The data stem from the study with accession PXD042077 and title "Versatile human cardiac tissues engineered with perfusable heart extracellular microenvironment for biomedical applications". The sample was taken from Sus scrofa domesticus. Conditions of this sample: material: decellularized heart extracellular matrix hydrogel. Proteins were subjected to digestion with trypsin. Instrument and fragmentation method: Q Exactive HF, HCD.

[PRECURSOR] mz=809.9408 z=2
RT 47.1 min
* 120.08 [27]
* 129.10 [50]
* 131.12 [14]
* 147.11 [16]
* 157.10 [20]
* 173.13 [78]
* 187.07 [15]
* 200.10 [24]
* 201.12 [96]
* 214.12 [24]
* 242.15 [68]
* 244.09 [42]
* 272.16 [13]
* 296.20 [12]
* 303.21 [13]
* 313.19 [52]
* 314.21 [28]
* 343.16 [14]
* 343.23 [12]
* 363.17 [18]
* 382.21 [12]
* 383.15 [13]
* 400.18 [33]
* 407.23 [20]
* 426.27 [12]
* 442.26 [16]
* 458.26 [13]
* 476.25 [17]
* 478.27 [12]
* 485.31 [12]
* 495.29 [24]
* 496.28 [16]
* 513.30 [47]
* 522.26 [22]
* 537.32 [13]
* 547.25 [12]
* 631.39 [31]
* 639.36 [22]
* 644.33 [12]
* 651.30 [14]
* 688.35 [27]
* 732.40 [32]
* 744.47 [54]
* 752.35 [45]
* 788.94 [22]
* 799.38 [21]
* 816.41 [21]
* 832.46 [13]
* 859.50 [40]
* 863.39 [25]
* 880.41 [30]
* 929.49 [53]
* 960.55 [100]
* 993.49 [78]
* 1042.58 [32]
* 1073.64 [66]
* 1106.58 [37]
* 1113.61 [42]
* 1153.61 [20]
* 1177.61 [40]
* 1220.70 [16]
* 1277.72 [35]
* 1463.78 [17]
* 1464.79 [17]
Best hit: SLLQAILQTEDM(ox)LK [confident]
Formula: C70H123N17O24S; Monoisotopic mass: 1617.8648 Da; Error: +1.4 ppm; Matched intensity: 52%; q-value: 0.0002; Neutral mass: 1617.867 Da; Residues the ladder does not order: S1-L2, M12-L13
Fragment annotation: 147.11 (y1), 407.23 (y3), 522.26 (y4), 651.30 (y5), 752.35 (y6), 880.41 (y7), 993.49 (y8), 1106.58 (y9), 1177.61 (y10), 201.12 (b2), 314.21 (b3), 442.26 (b4), 513.30 (b5), 129.10 (y1-18), 343.23 (y3-64), 458.26 (y4-64), 688.35 (y6-64), 816.41 (y7-64), 863.39 (y7-17), 929.49 (y8-64), 1042.58 (y9-64), 1113.61 (y10-64), 644.33 (y11-18^2+), 296.20 (b3-18), 495.29 (b5-18), 496.28 (b5-17), 173.13 (a2), 485.31 (a5), 313.19 (internal LQA), 426.27 (internal LLQA)